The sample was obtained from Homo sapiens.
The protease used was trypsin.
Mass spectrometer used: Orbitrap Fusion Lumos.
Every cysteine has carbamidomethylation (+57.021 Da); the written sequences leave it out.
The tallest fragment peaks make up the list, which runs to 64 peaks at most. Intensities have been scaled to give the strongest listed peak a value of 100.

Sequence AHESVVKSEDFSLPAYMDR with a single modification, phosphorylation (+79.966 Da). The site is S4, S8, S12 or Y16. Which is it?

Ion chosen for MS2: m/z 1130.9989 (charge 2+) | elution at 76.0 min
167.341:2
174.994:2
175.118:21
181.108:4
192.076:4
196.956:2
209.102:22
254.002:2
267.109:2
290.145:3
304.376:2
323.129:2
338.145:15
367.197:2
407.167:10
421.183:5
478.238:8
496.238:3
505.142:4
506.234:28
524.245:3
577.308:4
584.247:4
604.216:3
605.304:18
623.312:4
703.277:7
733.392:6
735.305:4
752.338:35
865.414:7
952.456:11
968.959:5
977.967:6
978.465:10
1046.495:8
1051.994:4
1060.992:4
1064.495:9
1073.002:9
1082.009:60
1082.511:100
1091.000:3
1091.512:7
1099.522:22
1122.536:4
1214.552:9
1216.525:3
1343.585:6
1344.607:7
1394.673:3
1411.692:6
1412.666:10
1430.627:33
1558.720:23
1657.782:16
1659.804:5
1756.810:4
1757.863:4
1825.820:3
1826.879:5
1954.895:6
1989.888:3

Evidence: y12 at 1430.627, y13 at 1558.720 and y14 at 1657.782. Fits S4. Does not fit S8. Agreement with y9 at 1099.522, y12 at 1430.627 and y13 at 1558.720 is found for S4 but not for S12. Supporting ion data: y6 at 752.338, y12 at 1430.627 and y13 at 1558.720. Fit: S4, not Y16. The peptide is AHES[Phospho]VVKSEDFSLPAYMDR, with the modification on S4.

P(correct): 0.99
Peak identities: 175.118 y1, 181.108 a2, 209.102 b2, 267.109 internal HE, 290.145 y2, 338.145 b3, 407.167 b4-H3PO4, 421.183 y3, 505.142 b4, 506.234 b5-H3PO4, 584.247 y4, 604.216 b5, 605.304 b6-H3PO4, 703.277 b6, 733.392 b7-H3PO4, 735.305 y6-NH3, 752.338 y6, 865.414 y7, 952.456 y8, 977.967 y17-H3PO4++, 978.465 y17-H3PO4++ isotope, 1046.495 y18-H3PO4++, 1064.495 b10-H3PO4, 1082.009 prec-H3PO4++, 1082.511 y9-NH3, 1099.522 y9, 1214.552 y10, 1343.585 y11, 1411.692 b13-H3PO4, 1430.627 y12, 1558.720 y13, 1657.782 y14, 1954.895 y17-H3PO4